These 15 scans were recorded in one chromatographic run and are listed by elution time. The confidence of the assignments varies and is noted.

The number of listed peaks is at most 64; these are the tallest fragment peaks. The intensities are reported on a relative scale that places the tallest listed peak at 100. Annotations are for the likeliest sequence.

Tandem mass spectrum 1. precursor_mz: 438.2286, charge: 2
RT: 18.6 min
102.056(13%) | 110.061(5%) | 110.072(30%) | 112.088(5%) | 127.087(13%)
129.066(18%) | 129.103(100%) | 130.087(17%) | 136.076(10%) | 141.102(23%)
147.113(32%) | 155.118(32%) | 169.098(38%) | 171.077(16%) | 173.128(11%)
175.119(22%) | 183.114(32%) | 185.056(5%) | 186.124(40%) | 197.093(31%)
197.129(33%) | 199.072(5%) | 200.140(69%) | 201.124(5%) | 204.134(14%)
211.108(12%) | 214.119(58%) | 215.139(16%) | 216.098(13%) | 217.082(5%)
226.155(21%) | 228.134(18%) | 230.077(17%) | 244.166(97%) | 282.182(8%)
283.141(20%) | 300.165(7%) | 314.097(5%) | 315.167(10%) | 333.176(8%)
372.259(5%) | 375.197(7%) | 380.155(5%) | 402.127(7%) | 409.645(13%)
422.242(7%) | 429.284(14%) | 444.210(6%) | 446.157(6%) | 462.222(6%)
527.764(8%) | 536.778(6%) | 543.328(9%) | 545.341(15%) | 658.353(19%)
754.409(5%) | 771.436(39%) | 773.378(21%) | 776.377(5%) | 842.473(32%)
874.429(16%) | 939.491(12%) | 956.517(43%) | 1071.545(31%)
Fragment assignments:
m/z 102.056: imm E
m/z 129.103: y1-H2O
m/z 130.087: y1-NH3
m/z 147.113: y1
m/z 186.124: a2
m/z 197.093: b2-NH3
m/z 204.134: y2
m/z 214.119: b2
m/z 283.141: b3-H2O
m/z 315.167: y3-H2O
m/z 333.176: y3
m/z 444.210: y4-H2O
m/z 462.222: y4
m/z 776.377: y7
Putative peptide: VNSLEEGK, 95%
Likely also present: VNINTDDNGKPK (3+, m/z 438.90): y2 244.166, y3 372.259, y4 429.284, y5 543.328, y6 658.353, y7 773.378, y8 874.429

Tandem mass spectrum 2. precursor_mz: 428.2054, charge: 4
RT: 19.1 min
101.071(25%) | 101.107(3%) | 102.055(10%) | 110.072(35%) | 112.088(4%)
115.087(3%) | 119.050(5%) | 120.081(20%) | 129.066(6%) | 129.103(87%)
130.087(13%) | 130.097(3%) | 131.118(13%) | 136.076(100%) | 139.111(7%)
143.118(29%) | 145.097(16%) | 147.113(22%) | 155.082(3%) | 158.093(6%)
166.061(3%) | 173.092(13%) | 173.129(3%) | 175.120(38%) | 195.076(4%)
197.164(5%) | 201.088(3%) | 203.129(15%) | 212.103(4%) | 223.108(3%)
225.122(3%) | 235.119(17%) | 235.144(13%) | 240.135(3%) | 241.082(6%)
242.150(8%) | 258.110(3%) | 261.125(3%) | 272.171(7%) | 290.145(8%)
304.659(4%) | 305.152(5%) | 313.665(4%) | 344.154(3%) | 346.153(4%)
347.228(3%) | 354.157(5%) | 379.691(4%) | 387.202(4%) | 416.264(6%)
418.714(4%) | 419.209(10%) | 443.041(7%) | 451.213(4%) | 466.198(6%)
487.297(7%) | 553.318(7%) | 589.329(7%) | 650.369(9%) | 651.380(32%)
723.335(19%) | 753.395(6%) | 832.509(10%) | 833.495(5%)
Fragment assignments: no ion series assigned
Putative peptide: no peptide assigned

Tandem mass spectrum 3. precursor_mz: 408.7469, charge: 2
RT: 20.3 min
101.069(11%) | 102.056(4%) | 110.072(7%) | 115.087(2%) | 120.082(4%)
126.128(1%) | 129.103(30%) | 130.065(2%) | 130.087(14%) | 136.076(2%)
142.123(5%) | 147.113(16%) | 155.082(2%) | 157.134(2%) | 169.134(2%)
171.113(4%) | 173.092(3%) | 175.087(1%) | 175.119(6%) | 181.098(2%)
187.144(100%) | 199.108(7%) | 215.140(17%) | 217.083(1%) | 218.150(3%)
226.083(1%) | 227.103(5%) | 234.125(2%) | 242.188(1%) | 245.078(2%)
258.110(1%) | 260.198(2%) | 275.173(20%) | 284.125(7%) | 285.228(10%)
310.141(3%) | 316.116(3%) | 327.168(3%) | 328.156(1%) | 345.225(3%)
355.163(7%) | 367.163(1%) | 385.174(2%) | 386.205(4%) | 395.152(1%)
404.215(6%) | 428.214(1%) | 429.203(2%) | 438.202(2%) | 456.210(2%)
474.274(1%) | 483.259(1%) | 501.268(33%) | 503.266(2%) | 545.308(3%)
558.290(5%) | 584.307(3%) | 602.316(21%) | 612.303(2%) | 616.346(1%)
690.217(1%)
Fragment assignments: no ion series assigned
Putative peptide: no peptide assigned

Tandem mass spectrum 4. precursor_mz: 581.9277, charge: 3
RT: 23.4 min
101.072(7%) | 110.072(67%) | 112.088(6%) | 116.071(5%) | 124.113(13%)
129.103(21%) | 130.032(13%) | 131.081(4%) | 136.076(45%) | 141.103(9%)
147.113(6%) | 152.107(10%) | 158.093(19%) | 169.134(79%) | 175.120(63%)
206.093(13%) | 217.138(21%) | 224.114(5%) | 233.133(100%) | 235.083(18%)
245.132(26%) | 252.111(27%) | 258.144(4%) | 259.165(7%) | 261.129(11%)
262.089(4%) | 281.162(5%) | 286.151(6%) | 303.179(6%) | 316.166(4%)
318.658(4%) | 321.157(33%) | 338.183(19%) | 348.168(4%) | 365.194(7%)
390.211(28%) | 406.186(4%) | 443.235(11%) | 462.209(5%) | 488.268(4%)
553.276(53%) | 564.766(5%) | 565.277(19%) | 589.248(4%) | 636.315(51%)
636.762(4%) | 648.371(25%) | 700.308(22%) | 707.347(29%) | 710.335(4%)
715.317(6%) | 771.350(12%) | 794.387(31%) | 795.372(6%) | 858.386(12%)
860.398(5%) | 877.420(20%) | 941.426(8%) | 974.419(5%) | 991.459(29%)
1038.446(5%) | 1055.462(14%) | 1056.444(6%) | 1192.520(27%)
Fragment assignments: no ion series assigned
Putative peptide: no reliable match

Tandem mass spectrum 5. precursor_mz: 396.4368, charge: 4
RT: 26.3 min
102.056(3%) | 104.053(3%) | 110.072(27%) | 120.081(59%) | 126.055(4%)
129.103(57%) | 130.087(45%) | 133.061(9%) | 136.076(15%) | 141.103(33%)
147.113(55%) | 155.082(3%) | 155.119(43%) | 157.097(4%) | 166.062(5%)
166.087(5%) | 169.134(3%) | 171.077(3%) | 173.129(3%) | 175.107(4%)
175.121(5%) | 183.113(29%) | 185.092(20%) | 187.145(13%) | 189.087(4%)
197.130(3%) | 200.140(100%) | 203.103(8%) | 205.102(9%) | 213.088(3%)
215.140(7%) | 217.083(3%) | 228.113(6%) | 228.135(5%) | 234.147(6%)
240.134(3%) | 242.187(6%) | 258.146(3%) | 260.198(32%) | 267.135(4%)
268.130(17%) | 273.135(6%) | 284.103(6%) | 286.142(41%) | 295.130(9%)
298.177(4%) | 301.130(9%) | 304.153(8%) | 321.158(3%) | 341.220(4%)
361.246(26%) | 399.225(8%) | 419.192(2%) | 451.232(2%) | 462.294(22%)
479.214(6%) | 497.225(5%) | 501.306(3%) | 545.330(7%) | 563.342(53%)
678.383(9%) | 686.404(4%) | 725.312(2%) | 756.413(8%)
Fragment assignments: no ion series assigned
Putative peptide: no confident match

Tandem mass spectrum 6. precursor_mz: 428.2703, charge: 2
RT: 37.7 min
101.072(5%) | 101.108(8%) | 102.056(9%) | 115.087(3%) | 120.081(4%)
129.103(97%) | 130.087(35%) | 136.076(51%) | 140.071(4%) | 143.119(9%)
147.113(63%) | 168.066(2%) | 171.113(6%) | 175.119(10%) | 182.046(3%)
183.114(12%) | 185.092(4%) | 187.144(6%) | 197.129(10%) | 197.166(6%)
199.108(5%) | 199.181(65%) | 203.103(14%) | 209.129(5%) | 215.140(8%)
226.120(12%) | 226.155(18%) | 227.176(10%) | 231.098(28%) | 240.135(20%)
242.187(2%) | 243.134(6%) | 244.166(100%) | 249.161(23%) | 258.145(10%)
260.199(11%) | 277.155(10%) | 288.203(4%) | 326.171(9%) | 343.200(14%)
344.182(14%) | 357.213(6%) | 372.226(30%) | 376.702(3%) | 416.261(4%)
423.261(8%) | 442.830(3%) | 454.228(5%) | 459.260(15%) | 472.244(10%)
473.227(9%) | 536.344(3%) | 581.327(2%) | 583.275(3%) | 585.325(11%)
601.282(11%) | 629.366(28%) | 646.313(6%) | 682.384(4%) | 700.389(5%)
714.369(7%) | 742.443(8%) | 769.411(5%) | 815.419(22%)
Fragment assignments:
m/z 101.072: imm Q
m/z 101.108: imm K
m/z 129.103: y1-H2O
m/z 130.087: y1-NH3
m/z 147.113: y1
m/z 199.181: a2
m/z 227.176: b2
m/z 258.145: y2-NH3
m/z 372.226: y3
m/z 459.260: y4
m/z 629.366: y6
m/z 742.443: y7
Putative peptide: LLGISPQK, 40%; or ILGISPQK, 35%
The I/L forms fit the peaks equally well.
Likely also present: KLDEDM(+15.99)LYIK (3+, m/z 428.56): b2 242.187, y2 260.199, b3 357.213, y3 423.261, y4 536.344, b5 601.282

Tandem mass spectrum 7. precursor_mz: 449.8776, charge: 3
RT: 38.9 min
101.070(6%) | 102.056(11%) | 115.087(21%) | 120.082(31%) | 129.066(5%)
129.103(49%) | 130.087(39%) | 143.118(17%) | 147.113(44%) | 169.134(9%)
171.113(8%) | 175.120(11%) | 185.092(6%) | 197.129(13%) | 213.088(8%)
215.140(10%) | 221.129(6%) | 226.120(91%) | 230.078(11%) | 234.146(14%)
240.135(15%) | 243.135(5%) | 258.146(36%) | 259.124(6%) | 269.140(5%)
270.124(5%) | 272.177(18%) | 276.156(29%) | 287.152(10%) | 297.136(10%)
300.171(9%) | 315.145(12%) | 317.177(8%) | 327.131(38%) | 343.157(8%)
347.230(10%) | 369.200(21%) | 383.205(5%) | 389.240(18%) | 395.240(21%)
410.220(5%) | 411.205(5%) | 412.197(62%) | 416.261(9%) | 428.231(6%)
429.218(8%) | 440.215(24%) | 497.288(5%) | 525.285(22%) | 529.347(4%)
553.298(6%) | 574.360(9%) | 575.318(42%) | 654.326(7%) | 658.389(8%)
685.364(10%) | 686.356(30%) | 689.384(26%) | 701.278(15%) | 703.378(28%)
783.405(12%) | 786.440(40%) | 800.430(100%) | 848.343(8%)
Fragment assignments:
m/z 120.082: imm F
m/z 143.118: a2
m/z 171.113: b2
m/z 175.120: y1
m/z 369.200: y3
m/z 686.356: b7-H2O
m/z 701.278: y6
m/z 848.343: y7
Putative peptide: IGIDTFGC(+57.02)DHGR, 55%
Likely also present: VPQWIEK (2+, m/z 450.25): y1 147.113, b2 197.129, y2 276.156, y3 389.240, y4 575.318, y5 703.378, y6 800.430

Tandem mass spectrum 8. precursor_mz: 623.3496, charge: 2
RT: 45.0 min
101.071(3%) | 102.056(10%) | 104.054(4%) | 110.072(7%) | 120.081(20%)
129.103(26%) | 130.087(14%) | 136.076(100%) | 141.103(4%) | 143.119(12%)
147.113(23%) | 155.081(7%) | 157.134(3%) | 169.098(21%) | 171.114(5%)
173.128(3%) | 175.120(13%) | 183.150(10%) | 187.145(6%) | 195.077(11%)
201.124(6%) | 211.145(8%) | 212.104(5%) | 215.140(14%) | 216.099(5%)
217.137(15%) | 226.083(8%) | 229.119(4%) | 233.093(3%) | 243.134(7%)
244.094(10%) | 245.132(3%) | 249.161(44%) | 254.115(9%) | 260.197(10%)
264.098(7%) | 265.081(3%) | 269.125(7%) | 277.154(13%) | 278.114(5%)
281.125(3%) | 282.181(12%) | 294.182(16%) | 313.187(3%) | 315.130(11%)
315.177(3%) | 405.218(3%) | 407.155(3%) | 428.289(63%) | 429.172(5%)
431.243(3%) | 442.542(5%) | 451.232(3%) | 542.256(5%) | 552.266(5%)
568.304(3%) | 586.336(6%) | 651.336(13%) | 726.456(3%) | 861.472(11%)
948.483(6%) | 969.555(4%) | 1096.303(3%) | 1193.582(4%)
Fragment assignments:
m/z 102.056: imm E
m/z 129.103: y1-H2O
m/z 130.087: y1-NH3
m/z 136.076: imm Y
m/z 141.103: int PA-CO
m/z 147.113: y1
m/z 169.098: int PA
m/z 183.150: int IP-CO
m/z 211.145: int IP
m/z 216.099: int NE-CO
m/z 226.083: int NE-H2O
m/z 244.094: int NE
m/z 249.161: a2
m/z 260.197: y2
m/z 277.154: b2
m/z 278.114: int YN
m/z 282.181: int IPA
m/z 315.130: int NEA
m/z 407.155: int YNE
m/z 428.289: y4
m/z 429.172: int NEAN
m/z 726.456: y7
m/z 969.555: y9
Putative peptide: LYNEANIPAIK, 60%

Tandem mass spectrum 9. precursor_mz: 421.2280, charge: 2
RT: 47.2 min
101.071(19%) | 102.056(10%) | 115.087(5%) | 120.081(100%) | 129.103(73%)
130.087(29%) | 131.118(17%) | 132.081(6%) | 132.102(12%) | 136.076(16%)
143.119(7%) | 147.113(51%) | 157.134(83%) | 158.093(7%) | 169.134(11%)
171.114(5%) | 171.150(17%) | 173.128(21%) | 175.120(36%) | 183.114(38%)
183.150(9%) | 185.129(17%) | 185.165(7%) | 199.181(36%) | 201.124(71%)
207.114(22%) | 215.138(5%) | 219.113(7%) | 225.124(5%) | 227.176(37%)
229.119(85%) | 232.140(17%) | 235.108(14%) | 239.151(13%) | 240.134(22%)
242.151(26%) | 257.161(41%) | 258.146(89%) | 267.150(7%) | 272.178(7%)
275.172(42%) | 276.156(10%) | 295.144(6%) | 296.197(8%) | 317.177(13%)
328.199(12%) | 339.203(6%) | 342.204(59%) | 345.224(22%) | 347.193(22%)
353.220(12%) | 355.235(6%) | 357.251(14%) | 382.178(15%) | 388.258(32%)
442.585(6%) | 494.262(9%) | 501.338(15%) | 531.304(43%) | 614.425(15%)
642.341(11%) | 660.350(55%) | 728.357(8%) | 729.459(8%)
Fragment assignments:
m/z 102.056: imm E
m/z 120.081: imm F
m/z 129.103: y1-H2O
m/z 130.087: y1-NH3
m/z 147.113: y1
m/z 173.128: a2
m/z 183.114: b2-H2O
m/z 201.124: b2
m/z 258.146: y2-H2O
m/z 276.156: y2
m/z 347.193: y3
m/z 382.178: int SFF
m/z 494.262: y4
m/z 728.357: y6
Putative peptide: LSFFAEK, 90%

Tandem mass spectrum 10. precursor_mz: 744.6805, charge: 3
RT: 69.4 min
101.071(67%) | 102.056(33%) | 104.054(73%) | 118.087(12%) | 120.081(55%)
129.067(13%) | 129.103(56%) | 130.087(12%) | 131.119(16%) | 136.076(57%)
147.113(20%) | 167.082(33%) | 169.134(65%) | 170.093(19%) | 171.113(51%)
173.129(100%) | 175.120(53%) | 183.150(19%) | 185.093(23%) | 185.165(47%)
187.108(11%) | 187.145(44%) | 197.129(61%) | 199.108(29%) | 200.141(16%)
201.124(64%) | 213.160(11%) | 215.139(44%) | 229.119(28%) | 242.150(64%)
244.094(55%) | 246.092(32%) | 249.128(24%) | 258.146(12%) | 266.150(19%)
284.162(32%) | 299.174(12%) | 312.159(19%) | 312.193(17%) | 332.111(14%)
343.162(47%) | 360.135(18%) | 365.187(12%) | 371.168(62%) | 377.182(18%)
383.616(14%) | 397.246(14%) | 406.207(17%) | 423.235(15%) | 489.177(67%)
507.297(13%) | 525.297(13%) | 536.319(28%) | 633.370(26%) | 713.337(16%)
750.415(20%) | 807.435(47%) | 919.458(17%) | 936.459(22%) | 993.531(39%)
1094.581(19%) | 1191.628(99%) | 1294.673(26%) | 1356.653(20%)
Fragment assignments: no ion series assigned
Putative peptide: unassigned
Part of the spectrum fits: VPTPTGSVVDLTFR (2+, m/z 744.91): y1 175.120, b2 197.129, y3 423.235, y4 536.319, y6 750.415, y9 993.531, y10 1094.581

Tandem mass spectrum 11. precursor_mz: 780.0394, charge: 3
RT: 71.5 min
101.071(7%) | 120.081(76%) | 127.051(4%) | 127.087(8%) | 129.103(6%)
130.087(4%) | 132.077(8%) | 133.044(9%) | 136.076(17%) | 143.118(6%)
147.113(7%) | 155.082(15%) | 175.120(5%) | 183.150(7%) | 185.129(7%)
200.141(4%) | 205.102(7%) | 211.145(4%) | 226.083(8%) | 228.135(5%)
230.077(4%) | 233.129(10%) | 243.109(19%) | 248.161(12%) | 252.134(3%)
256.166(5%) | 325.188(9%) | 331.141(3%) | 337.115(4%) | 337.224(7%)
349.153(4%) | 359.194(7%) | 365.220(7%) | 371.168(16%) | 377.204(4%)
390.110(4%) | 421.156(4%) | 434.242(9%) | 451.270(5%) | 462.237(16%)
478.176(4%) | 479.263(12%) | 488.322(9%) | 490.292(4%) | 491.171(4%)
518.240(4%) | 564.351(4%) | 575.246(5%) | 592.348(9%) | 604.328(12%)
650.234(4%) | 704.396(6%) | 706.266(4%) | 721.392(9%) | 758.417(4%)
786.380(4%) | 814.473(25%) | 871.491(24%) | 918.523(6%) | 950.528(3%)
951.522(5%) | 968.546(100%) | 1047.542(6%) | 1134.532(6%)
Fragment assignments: no ion series assigned
Putative peptide: unidentified

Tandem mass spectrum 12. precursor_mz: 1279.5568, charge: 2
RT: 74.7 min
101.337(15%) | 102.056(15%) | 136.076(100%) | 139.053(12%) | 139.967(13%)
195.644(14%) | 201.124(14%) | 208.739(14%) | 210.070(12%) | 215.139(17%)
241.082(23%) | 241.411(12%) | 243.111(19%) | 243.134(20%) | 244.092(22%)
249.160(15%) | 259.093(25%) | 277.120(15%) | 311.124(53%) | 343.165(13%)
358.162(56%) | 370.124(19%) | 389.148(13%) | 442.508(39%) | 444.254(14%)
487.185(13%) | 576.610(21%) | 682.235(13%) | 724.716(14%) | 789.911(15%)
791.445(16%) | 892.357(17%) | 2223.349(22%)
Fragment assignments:
m/z 102.056: imm E
m/z 136.076: imm Y
m/z 215.139: a2
m/z 243.134: b2
m/z 311.124: y2
m/z 358.162: b3
Putative peptide: IEDINQDEFEELSADQEELYE, 60%

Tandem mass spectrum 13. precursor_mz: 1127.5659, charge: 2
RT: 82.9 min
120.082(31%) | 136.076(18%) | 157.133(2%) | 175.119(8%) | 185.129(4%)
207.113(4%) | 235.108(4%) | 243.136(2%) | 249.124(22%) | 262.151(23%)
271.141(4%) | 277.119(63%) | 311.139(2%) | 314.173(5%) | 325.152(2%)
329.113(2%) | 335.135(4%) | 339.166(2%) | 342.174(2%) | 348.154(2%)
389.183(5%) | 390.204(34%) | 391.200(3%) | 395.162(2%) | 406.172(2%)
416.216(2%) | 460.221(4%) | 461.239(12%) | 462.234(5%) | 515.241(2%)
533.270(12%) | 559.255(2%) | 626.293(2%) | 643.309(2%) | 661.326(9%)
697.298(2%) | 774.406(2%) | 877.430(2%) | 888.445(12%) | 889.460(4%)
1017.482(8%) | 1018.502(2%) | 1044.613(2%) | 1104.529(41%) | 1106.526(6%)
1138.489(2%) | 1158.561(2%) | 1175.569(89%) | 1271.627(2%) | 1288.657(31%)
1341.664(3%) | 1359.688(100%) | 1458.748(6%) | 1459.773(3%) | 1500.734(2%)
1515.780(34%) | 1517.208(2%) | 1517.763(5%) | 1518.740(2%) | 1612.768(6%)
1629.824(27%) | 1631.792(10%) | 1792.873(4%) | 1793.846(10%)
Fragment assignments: no ion series assigned
Putative peptide: unknown

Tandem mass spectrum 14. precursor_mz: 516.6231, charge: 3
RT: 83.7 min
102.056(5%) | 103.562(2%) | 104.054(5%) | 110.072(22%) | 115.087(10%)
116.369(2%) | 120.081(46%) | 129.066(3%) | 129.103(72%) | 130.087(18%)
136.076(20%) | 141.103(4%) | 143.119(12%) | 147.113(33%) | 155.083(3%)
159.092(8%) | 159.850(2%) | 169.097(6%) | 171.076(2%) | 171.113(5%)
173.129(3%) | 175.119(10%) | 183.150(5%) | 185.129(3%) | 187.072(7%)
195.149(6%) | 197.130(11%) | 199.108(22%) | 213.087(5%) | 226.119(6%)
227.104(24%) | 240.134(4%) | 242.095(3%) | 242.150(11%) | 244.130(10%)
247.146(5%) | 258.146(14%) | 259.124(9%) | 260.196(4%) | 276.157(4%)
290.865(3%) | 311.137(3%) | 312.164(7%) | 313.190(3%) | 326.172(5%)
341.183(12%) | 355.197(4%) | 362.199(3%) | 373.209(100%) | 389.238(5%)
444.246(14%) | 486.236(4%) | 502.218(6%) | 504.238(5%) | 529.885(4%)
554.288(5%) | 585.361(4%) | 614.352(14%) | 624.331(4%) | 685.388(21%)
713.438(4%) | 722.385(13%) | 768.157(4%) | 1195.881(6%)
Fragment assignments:
m/z 102.056: imm E
m/z 120.081: imm F
m/z 129.066: int AG
m/z 129.103: y1-H2O
m/z 130.087: y1-NH3
m/z 136.076: imm Y
m/z 141.103: int AP-CO
m/z 143.119: int VA-CO
m/z 147.113: y1
m/z 169.097: int AP
m/z 171.113: int VA
m/z 183.150: a2
m/z 185.129: int LA
m/z 199.108: int PE-CO
m/z 213.087: int PD
m/z 227.104: int PE
m/z 242.150: int AGL
m/z 244.130: int DK
m/z 247.146: int FV
m/z 258.146: y2-H2O
m/z 276.157: y2
m/z 311.137: int YF
m/z 313.190: int AGLA
m/z 326.172: b3
m/z 341.183: int PDK
m/z 355.197: y3-H2O
m/z 373.209: y3
m/z 444.246: y4
m/z 614.352: y6
m/z 685.388: y7
Putative peptide: LPDKYFVAGLAPEK, 98%

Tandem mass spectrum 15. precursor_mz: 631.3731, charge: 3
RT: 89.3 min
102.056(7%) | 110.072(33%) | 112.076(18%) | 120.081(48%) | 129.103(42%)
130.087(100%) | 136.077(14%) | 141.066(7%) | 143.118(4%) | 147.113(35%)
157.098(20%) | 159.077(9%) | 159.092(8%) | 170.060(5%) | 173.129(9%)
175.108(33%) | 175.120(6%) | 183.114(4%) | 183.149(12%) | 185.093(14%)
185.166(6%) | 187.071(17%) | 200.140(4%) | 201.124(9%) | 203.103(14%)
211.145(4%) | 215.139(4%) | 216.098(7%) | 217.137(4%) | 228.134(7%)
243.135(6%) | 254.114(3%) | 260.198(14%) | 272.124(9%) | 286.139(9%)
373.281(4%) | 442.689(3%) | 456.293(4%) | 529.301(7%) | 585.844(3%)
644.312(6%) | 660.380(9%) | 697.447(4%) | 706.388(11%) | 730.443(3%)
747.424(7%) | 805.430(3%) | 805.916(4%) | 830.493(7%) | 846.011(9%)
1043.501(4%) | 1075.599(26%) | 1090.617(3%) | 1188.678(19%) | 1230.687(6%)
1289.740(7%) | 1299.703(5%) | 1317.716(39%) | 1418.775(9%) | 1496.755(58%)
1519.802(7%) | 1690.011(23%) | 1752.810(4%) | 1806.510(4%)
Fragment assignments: no ion series assigned
Putative peptide: no reliable match

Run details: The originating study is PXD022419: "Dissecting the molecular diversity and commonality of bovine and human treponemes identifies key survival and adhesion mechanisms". Proteins were subjected to digestion with trypsin. Mass spectrometer: Q Exactive.